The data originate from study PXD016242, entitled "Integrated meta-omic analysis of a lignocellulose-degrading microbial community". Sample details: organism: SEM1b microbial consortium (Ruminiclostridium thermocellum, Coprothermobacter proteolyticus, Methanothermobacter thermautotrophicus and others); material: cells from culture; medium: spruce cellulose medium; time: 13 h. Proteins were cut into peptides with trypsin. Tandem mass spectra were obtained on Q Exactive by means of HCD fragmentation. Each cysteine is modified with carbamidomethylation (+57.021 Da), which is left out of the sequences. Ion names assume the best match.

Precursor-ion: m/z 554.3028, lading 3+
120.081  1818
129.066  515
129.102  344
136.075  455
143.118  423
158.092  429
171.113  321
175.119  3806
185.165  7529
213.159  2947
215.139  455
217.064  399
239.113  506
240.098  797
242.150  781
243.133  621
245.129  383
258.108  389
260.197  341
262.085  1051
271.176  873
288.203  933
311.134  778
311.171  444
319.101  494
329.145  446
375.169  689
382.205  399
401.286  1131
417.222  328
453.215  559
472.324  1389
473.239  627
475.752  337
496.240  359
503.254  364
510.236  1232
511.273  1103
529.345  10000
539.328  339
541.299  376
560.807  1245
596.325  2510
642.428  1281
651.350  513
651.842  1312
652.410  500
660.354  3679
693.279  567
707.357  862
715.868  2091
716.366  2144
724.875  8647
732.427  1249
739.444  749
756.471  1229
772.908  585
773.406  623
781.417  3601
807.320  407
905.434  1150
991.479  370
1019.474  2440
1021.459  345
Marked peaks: 175.119 (y1 +R), 288.203 (y2 +L), 401.286 (y3 +L), 472.324 (y4 +A), 529.345 (y5 +G), 642.428 (y6 +I), 756.471 (y7 +N), 475.752 (y9 2+ +GD[Cation:Na]), 511.273 (y10 2+ +A), 560.807 (y11 2+ +V), 596.325 (y12 2+ +A), 660.354 (y13 2+ +Q), 541.299 (b5), 905.434 (b9), 1019.474 (b10 +N), 158.092 (y1-NH3), 271.176 (y2-NH3), 739.444 (y7-NH3), 651.350 (y13-H2O 2+), 651.842 (y13-NH3 2+), 991.479 (a10), 129.066 (internal AG), 143.118 (internal AV-CO), 171.113 (internal AV), 242.150 (internal AVA)
Proposed sequence: LLDQAVAGDNIGALLR + a sodium ion in place of a proton (+21.982 Da) (site open)
ID confidence: 90%